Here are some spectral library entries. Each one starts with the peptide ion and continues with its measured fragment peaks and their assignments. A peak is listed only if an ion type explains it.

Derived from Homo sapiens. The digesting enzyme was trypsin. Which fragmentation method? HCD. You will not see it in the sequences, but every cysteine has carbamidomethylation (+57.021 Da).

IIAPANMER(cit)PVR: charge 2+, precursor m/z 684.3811
199.182 <100%> = a_2; 227.177 <93%> = b_2; 1070.549 <72%> = y_9
535.778 <66%> = y_9^2+; 1141.586 <38%> = y_10; 571.297 <33%> = y_10^2+
169.098 <32%> = internal AP; 371.242 <31%> = y_3; 902.458 <29%> = y_7
141.103 <26%> = internal AP-28; 973.496 <24%> = y_8; 175.120 <20%> = y_1
657.374 <20%> = y_5; 527.264 <19%> = y_9-17^2+; 298.214 <18%> = b_3
283.142 <17%> = internal PAN; 788.413 <15%> = y_6; 1053.522 <14%> = y_9-17
528.329 <14%> = y_4; 562.784 <12%> = y_10-17^2+; 1124.559 <10%> = y_10-17
Confidence: firm